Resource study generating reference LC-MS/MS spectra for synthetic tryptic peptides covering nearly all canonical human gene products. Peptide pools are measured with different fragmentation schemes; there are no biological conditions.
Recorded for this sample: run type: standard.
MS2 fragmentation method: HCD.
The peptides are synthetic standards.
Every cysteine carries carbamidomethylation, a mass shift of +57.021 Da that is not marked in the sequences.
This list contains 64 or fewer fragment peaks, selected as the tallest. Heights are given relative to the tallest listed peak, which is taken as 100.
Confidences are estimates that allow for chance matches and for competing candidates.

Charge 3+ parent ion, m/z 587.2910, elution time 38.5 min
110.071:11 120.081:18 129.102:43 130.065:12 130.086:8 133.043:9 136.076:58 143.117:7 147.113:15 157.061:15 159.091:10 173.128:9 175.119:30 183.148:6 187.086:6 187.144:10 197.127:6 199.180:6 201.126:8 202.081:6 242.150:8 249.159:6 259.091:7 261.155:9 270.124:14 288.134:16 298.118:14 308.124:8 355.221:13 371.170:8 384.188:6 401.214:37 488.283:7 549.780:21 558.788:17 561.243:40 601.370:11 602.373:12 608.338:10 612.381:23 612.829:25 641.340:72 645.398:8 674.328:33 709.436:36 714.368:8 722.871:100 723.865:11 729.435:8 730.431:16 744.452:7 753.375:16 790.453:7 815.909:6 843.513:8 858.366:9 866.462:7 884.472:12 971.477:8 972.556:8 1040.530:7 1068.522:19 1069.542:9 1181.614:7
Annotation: 175.119 [y(1)] | 401.214 [y(3)] | 561.243 [y(4)] | 674.328 [y(5)] | 884.472 [y(7)] | 612.829 [y(10)++] | 641.340 [y(11)++] | 722.871 [y(12)++] | 815.909 [y(13)++] | 384.188 [y(3)-NH3] | 866.462 [y(7)-H2O] | 298.118 [b(2)-H2O] | 1068.522 [b(9)-H2O] | 1181.614 [b(10)-H2O] | 288.134 [a(2)] | 133.043 [imm. C(cam)] | 136.076 [imm. Y] | 159.091 [imm. W]
What it could be:
1. EWYGPRSPLLCPER [very strong, 99%]
PTMs: only the fixed ones | Precursor error: -0.0 ppm | Bond coverage: 9 of 13 | Neutral mass: 1758.851 Da